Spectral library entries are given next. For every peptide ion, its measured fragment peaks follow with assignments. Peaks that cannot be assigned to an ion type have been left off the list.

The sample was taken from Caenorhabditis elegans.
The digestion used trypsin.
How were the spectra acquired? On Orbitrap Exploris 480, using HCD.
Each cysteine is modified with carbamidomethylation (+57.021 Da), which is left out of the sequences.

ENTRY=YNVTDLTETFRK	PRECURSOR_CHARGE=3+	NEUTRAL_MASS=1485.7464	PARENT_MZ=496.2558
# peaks
* mz[120.080]=213 (Imm-F)
* mz[129.102]=84 (y(1)-H2O+)
* mz[130.086]=45 (y(1)-NH3+)
* mz[136.075]=678 (Imm-Y)
* mz[147.112]=68 (y(1)+)
* mz[173.128]=99 (int VT-CO)
* mz[197.128]=73 (int LT-H2O)
* mz[201.122]=72 (int VT)
* mz[215.139]=58 (int LT)
* mz[278.113]=138 (b(2)+)
* mz[438.744]=466 (y(7)-H2O++)
* mz[439.244]=1000 (y(7)-NH3++)
* mz[551.324]=55 (y(4)+)
* mz[555.791]=109 (y(9)++)
* mz[605.330]=56 (y(10)++)
* mz[662.352]=90 (y(11)++)
* mz[680.369]=89 (y(5)+)
* mz[781.422]=165 (y(6)+)
* mz[877.485]=154 (y(7)-NH3+)
* mz[894.503]=71 (y(7)+)
* mz[1110.569]=77 (y(9)+)
Assignment confidence: 0.99

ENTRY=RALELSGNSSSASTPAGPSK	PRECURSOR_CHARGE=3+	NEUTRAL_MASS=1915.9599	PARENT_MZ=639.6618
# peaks
* mz[129.102]=79 (y(1)-H2O+)
* mz[259.103]=138 (int SGN)
* mz[278.658]=134 (y(6)++)
* mz[326.690]=90 (b(6)-H2O++)
* mz[355.201]=101 (b(7)-H2O++)
* mz[388.220]=373 (y(4)+)
* mz[455.739]=285 (b(9)-H2O++)
* mz[464.745]=446 (b(9)++)
* mz[470.272]=239 (b(4)+)
* mz[556.307]=1000 (y(6)+)
* mz[583.354]=434 (b(5)+)
* mz[657.351]=280 (y(7)+)
* mz[670.386]=235 (b(6)+)
* mz[727.403]=443 (b(7)+)
* mz[744.386]=728 (y(8)+)
* mz[815.428]=418 (y(9)+)
* mz[841.448]=504 (b(8)+)
* mz[902.450]=604 (y(10)+)
* mz[910.473]=126 (b(9)-H2O+)
* mz[928.468]=214 (b(9)+)
* mz[989.494]=351 (y(11)+)
Assignment confidence: 0.99